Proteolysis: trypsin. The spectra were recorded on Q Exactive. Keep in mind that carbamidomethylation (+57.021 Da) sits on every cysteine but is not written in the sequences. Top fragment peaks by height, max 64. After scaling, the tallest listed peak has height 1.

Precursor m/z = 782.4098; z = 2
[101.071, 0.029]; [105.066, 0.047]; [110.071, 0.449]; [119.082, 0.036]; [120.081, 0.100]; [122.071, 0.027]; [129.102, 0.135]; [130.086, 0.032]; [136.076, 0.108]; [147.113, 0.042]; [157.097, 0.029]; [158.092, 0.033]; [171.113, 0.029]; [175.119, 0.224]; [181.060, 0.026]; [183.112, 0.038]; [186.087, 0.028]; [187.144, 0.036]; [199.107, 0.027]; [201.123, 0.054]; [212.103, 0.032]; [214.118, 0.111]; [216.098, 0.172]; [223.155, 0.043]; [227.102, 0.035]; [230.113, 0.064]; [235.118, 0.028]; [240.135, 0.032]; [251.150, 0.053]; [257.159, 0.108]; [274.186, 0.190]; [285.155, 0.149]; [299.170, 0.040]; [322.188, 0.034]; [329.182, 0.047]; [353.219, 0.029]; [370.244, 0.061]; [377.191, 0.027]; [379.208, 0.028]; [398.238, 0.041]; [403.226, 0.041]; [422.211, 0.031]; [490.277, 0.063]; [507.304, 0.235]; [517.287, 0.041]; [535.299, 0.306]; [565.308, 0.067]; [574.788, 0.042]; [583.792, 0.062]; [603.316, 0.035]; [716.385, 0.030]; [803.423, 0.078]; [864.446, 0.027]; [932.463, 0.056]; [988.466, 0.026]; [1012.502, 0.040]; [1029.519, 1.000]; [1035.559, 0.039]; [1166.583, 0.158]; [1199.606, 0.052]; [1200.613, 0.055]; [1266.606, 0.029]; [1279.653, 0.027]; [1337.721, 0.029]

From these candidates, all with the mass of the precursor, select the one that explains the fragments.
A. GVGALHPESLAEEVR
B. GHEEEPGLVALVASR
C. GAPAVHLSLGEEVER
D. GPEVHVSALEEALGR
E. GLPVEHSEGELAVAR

A
Matched b and y ion counts: 16 for A, 1 for B, 2 for C, 2 for D and 3 for E.

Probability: 0.99
Explained peaks: 110.071 is imm. H | 129.102 is a2 | 157.097 is b2 | 158.092 is y1-17 | 175.119 is y1 | 183.112 is int(SL-18) | 199.107 is int(PE-28) | 201.123 is int(SL) | 214.118 is b3 | 223.155 is int(LH-28) | 227.102 is int(PE) | 235.118 is int(HP) | 251.150 is int(LH) | 257.159 is y2-17 | 274.186 is y2 | 285.155 is b4 | 322.188 is int(ALH) | 370.244 is a5 | 379.208 is int(GALH) | 398.238 is b5 | 403.226 is y3 | 507.304 is a6 | 517.287 is b6-18 | 535.299 is b6 | 574.788 is y10-18^2 | 583.792 is y10^2 | 603.316 is y5 | 716.385 is y6 | 803.423 is y7 | 932.463 is y8 | 1012.502 is y9-17 | 1029.519 is y9 | 1166.583 is y10 | 1279.653 is y11